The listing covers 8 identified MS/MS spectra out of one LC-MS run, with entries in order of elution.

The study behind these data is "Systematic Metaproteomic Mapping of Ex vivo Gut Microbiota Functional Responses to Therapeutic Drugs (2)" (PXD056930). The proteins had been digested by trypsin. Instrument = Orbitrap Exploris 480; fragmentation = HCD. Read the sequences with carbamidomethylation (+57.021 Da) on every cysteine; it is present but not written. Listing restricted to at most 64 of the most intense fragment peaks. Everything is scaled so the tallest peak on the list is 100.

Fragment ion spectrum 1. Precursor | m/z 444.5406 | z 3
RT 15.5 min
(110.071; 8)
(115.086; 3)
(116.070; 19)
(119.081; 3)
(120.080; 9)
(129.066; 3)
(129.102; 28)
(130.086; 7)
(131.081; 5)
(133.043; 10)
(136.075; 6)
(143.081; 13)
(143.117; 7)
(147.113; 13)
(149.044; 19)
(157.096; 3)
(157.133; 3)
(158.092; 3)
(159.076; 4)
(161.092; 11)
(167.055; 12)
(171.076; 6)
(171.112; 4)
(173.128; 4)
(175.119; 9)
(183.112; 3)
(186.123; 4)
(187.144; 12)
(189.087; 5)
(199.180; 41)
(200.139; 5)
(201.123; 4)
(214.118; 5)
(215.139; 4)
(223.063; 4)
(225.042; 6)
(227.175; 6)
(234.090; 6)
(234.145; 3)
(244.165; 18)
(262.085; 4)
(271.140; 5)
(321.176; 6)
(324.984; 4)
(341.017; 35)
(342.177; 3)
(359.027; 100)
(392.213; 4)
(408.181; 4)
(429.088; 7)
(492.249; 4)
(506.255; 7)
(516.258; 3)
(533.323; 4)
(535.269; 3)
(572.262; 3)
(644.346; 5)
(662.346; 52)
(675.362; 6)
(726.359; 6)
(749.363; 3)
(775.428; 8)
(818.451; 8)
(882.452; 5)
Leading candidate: STCTGVEM[Oxidation]FRK, probability 90%
PTMs: oxidation on M8
Assigned peaks: imm. F (120.080), y1-H2O (129.102), y1-NH3 (130.086), imm. C(cam) (133.043), y1 (147.113), a2 (161.092), b2-H2O (171.076), b2 (189.087), y8++ (492.249), y9++ (572.262), y5 (726.359), y7-CH4SO (818.451), y7 (882.452)

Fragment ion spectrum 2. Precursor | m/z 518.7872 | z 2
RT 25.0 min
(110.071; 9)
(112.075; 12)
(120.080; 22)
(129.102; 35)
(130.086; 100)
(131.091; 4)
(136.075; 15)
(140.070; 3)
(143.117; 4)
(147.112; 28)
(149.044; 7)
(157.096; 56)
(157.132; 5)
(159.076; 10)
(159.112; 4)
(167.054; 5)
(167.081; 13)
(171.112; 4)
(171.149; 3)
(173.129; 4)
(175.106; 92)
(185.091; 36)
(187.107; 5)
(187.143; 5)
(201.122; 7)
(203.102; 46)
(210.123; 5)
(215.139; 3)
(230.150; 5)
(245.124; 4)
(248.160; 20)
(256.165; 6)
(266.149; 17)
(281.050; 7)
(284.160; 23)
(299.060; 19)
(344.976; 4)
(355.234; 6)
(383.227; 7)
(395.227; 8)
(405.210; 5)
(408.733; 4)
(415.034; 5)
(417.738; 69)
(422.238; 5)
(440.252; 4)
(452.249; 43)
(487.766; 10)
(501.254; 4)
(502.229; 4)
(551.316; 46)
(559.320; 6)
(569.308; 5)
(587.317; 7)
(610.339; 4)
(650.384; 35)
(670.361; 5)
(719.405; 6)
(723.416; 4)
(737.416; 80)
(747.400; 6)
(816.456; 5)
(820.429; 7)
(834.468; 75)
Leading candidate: TTPSVVGFTK, probability 99%
PTMs: none
Assigned peaks: imm. F (120.080), y1-H2O (129.102), y1-NH3 (130.086), y1-NH3 13C (131.091), y1 (147.112), internal VG (157.096), internal SV-CO (159.112), a2 (175.106), b2-H2O (185.091), internal SV (187.107), b2 (203.102), y2-H2O (230.150), y2 (248.160), internal VVG (256.165), internal PSV-H2O (266.149), internal PSV (284.160), internal PSVV (383.227), y3 (395.227), internal VGFT (405.210), y8-H2O++ (408.733), y8++ (417.738), y4 (452.249), y5 (551.316), internal PSVVGF (587.317), y6 (650.384), y7-H2O (719.405), y7 (737.416), y8-H2O (816.456), y8 (834.468)

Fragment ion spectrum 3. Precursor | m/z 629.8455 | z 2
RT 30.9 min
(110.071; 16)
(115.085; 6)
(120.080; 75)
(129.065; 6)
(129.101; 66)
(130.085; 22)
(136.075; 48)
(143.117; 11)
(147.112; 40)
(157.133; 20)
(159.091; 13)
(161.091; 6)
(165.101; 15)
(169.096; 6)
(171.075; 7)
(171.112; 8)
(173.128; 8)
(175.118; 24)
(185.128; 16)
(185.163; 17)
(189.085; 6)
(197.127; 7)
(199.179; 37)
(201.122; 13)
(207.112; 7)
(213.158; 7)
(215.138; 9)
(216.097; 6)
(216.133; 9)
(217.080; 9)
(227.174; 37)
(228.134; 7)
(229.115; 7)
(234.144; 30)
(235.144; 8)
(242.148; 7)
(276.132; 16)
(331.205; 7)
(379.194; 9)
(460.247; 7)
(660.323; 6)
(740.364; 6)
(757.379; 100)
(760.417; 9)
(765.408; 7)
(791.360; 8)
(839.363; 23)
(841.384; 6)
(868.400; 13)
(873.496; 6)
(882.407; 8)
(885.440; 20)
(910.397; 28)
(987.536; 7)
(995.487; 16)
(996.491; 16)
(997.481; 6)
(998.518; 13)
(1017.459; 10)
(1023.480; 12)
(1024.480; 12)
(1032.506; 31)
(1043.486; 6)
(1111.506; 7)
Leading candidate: ILFQPAEEGVR, probability 99%
PTMs: none
Assigned peaks: imm. F (120.080), y1 (175.118), a2 (199.179), b2 (227.174), y3 (331.205), y7++ (379.194), y4 (460.247), y6 (660.323), y7 (757.379), y8 (885.440), y9 (1032.506)

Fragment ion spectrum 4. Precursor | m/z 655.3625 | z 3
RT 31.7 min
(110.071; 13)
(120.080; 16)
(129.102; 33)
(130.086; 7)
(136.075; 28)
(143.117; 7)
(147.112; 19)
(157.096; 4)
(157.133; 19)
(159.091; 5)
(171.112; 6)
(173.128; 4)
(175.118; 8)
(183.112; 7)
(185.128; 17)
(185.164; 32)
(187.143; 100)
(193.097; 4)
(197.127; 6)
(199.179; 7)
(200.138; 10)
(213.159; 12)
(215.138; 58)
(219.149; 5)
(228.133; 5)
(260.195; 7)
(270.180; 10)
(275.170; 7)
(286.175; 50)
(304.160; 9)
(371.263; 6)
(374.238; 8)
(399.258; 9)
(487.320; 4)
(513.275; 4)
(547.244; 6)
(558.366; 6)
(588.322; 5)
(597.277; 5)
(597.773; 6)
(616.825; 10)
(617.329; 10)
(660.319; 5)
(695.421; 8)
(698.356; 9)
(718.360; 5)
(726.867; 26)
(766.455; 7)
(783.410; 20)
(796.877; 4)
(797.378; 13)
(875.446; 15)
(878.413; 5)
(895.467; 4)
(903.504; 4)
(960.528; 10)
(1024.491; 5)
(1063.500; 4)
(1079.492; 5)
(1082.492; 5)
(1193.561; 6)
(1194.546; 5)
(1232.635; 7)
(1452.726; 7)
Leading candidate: TIAIIGYGSQGHAHALNLK, probability 99%
PTMs: none
Assigned peaks: imm. H (110.071), y1-H2O (129.102), y1-NH3 (130.086), imm. Y (136.075), internal IG-CO (143.117), y1 (147.112), internal IA-CO (157.133), internal IG (171.112), internal IA (185.128), a2 (187.143), b2-H2O (197.127), internal LN-CO (200.138), b2 (215.138), internal LN (228.133), y2 (260.195), b3 (286.175), a4 (371.263), y3 (374.238), b4 (399.258), y4 (487.320), y12++ (616.825), y12++ 13C (617.329), y6 (695.421), y13++ (698.356), y14-NH3++ (718.360), y14++ (726.867), y7 (766.455), y15++ (783.410), y8 (903.504), y9 (960.528), y12 (1232.635), y14 (1452.726)

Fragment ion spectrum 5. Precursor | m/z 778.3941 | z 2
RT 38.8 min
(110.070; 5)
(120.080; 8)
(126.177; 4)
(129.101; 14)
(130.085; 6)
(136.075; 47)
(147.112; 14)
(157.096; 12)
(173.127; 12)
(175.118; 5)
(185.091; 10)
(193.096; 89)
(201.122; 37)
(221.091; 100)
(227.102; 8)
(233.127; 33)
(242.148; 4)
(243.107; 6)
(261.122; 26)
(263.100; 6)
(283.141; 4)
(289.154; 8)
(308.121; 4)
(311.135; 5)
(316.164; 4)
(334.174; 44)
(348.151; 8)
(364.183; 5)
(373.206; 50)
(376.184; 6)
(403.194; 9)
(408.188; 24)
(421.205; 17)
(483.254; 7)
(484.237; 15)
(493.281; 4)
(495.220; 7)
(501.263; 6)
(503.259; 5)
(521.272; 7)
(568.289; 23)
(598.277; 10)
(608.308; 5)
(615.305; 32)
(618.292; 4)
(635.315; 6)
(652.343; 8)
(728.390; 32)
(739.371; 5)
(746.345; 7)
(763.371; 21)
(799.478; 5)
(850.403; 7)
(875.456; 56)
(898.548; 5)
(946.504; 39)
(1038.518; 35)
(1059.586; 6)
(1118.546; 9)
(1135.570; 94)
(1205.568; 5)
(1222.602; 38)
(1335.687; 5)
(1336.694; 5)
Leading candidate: GYLSPYFINQPEK, probability 99%
PTMs: none
Assigned peaks: imm. F (120.080), y1-H2O (129.101), y1-NH3 (130.085), imm. Y (136.075), y1 (147.112), internal SP-CO (157.096), internal LS-CO (173.127), internal SP (185.091), a2 (193.096), internal LS (201.122), b2 (221.091), internal PE (227.102), internal PY-CO (233.127), internal NQ (243.107), internal PY (261.122), internal YF-CO (283.141), internal YF (311.135), b3-H2O (316.164), b3 (334.174), internal SPY (348.151), internal YLS (364.183), y3 (373.206), b4-H2O (403.194), internal PYF (408.188), b4 (421.205), y4-H2O (483.254), y4-NH3 (484.237), internal SPYF (495.220), y4 (501.263), internal FINQ (503.259), internal PYFI (521.272), y9++ (568.289), y5-NH3 (598.277), y5 (615.305), internal PYFIN (635.315), y6 (728.390), internal PYFINQ (763.371), y7 (875.456), y8 (1038.518), y9-NH3 (1118.546), y9 (1135.570), y10-NH3 (1205.568), y10 (1222.602), y11 (1335.687), y11 13C (1336.694)

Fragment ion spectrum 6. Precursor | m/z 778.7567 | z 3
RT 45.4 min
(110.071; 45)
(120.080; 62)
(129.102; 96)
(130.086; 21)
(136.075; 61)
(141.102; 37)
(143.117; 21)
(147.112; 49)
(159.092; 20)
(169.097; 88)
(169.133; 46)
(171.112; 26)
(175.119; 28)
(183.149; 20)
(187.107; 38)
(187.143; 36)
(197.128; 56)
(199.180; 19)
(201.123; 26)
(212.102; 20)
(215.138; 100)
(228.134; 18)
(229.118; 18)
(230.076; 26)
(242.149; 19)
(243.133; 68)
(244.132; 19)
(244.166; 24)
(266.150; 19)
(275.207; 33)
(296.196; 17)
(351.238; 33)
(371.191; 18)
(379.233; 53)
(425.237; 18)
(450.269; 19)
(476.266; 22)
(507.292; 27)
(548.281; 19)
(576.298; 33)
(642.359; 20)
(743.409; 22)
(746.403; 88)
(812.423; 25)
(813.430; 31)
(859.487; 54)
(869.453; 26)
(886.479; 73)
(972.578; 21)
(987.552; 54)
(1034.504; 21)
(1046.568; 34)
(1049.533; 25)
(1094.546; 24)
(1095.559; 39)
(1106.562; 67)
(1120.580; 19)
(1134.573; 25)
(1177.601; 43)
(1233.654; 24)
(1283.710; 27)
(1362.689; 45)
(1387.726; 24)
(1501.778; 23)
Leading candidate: IEAGIIHVGDEVEILGLGEDKK, probability 99%
PTMs: none
Assigned peaks: imm. H (110.071), y1-H2O (129.102), y1-NH3 (130.086), y1 (147.112), y3-NH3++ (187.107), a2 (215.138), internal GLG (228.134), internal AGI (242.149), b2 (243.133), y2 (275.207), b4 (371.191), y5 (576.298), y7 (746.403), y8 (859.487), y16++ (869.453), y9 (972.578), y20++ (1046.568), b11 (1134.573), b12 (1233.654), b13 (1362.689), y14 (1501.778)

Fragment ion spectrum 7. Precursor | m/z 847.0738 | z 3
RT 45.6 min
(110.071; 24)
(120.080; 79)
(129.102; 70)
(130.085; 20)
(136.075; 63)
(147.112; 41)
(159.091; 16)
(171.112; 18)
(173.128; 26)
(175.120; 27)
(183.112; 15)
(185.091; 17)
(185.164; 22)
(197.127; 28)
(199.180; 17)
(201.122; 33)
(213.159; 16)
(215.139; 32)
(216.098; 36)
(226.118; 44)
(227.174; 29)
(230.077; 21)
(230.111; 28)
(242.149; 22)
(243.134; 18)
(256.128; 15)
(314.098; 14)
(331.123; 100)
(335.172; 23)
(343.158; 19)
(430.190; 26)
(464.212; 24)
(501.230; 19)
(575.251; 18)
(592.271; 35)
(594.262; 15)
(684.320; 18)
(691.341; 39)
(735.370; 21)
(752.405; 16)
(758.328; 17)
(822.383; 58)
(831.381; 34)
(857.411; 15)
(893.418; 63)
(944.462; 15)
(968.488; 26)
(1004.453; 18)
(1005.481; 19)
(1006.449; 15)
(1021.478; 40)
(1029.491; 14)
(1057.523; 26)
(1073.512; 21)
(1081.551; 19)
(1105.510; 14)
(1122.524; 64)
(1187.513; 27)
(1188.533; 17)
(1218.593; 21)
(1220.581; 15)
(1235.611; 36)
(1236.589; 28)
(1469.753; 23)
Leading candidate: TNDVAGDGTTTATVLTQAMVQEGMK, probability 99%
PTMs: none
Assigned peaks: y1-H2O (129.102), y1-NH3 (130.085), y1 (147.112), internal VA (171.112), internal TV-CO (173.128), internal TV-H2O (183.112), internal VL-CO (185.164), internal LT-H2O (197.127), internal TV (201.122), internal VL (213.159), internal LT (215.139), b2 (216.098), internal ND (230.077), internal TQ (230.111), b3-NH3 (314.098), b3 (331.123), y3 (335.172), internal DVAG (343.158), b4 (430.190), y4 (464.212), b5 (501.230), y5-NH3 (575.251), y5 (592.271), y6 (691.341), y7 (822.383), y8 (893.418), y9-NH3 (1004.453), y9 (1021.478), y10-NH3 (1105.510), y10 (1122.524), b13-H2O (1187.513), y11-NH3 (1218.593), y11 (1235.611)

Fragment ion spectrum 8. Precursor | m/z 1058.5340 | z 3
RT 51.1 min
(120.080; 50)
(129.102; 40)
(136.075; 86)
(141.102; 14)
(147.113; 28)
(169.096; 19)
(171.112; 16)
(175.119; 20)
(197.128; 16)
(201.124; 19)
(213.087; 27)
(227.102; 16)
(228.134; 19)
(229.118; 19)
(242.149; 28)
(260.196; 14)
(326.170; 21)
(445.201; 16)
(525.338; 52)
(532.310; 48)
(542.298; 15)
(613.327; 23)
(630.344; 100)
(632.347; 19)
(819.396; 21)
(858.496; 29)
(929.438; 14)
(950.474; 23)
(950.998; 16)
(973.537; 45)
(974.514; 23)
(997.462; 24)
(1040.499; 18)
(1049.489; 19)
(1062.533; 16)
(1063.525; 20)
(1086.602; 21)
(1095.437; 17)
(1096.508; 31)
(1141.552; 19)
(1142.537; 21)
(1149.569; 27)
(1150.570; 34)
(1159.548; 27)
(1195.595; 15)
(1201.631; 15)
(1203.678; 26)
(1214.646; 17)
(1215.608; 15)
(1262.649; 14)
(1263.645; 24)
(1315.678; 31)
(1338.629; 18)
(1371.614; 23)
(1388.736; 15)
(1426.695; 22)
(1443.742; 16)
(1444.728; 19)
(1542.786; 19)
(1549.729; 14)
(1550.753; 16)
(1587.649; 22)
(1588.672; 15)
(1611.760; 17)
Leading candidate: IQYGGSVNPATAPDLFVQNDIDGGLVGGASLK, probability 90%
PTMs: none
Assigned peaks: imm. F (120.080), y1-H2O (129.102), imm. Y (136.075), y1 (147.113), y4-NH3++ (201.124), internal GGL (228.134), b2 (242.149), y2 (260.196), internal PDL (326.170), b4-NH3 (445.201), y6 (532.310), b8 (819.396), y10 (858.496), y19-NH3++ (950.998), y11 (973.537), y12 (1086.602), b12-H2O (1141.552), b12-NH3 (1142.537), y13 (1201.631), y14 (1315.678), y15-NH3 (1426.695), y15 (1443.742), y16 (1542.786)